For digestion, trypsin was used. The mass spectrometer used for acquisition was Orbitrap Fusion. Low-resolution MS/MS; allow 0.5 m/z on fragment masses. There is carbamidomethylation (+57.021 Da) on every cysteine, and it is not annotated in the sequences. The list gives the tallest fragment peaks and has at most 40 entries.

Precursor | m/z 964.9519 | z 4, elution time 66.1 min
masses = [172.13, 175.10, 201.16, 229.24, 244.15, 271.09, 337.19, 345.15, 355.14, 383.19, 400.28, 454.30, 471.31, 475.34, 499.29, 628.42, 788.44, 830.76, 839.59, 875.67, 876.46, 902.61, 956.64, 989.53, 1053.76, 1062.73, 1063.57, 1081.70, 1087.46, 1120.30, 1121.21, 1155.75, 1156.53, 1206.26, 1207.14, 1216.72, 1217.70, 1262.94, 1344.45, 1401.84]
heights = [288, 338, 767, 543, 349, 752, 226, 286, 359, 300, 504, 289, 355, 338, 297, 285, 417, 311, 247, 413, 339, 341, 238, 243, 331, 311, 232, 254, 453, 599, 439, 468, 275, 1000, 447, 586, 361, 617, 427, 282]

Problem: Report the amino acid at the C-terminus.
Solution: It is arginine (R).

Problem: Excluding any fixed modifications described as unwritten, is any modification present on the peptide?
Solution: None to report.

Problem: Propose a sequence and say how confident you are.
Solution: VENGVVTDQIDYLTADEEDRHVVAQANSPTDENGR
Estimated probability: 99%

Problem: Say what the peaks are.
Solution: {"175.10": "y1", "475.34": "y4", "788.44": "y7", "875.67": "y8", "989.53": "y9", "1062.73": "y19^2", "1120.30": "y20^2", "1155.75": "y21^2", "1206.26": "y22^2", "1262.94": "y23^2", "1344.45": "y24^2", "1401.84": "y25^2", "1087.46": "y29^3", "229.24": "b2", "172.13": "b3^2", "400.28": "b4", "499.29": "b5", "201.16": "a2"}

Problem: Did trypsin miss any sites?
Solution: Count: 1. Location: after R20.

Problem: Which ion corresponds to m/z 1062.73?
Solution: That's y19^2 at m/z 1062.73, in other words the last 19 residues (EEDRHVVAQANSPTDENGR), charge 2+.

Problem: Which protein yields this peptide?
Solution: DNA-directed RNA polymerase subunit beta (rpoB, P60281), residues 510 to 544.